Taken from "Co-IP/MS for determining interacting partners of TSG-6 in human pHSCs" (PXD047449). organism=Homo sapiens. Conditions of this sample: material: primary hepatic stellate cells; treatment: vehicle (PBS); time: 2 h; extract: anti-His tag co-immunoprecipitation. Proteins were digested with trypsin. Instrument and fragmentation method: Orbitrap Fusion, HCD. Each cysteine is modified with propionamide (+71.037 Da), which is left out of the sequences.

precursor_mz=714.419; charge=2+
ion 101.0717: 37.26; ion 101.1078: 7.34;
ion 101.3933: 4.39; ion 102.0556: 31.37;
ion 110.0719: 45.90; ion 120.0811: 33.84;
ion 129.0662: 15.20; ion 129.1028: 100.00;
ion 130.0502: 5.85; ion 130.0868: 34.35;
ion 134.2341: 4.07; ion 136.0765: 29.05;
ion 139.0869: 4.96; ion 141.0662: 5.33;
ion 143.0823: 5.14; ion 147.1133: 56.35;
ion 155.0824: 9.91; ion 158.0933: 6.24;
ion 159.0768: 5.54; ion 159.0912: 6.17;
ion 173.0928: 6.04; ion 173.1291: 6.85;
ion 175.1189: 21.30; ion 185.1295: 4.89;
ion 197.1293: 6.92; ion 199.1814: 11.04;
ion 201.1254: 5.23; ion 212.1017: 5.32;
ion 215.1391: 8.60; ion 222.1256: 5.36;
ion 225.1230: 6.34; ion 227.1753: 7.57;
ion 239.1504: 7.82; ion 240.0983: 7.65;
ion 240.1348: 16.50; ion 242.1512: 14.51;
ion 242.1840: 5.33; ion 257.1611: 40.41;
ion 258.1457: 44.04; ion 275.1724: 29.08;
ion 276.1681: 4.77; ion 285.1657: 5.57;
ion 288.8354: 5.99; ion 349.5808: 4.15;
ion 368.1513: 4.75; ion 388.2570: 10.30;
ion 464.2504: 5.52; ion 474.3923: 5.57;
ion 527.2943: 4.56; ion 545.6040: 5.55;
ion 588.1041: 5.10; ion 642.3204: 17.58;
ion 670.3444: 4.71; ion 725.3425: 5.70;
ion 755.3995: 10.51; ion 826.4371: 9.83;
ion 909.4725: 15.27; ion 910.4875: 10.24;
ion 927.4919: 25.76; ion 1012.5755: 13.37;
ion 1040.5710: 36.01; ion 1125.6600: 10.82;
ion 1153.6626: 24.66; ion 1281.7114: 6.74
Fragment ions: 101.0717 is a1; 101.1078 is imm K; 102.0556 is imm E; 129.1028 is y1-H2O; 130.0868 is y1-NH3; 147.1133 is y1; 155.0824 is int(AT-H2O); 173.0928 is int(AT); 185.1295 is int(LA); 197.1293 is int(TL-H2O); 199.1814 is int(LI-CO); 215.1391 is int(TL); 227.1753 is int(LI); 242.1512 is int(IQ); 257.1611 is y2-H2O; 258.1457 is y2-NH3; 275.1724 is y2; 285.1657 is b2; 388.2570 is y3; 464.2504 is b8++; 527.2943 is b4; 642.3204 is b5; 755.3995 is b6; 826.4371 is b7; 909.4725 is b8-H2O; 927.4919 is b8; 1012.5755 is y9-H2O; 1040.5710 is b9; 1125.6600 is y10-H2O; 1153.6626 is b10; 1281.7114 is b11
Top hit: QRLEDLATLIQK 99%
Modifications: none
Formula: C62H110N18O20
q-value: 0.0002
Taxon: Homo sapiens
Neutral mass: 1426.823 Da
Residues whose order the peaks leave open: Q1-R2, L3-E4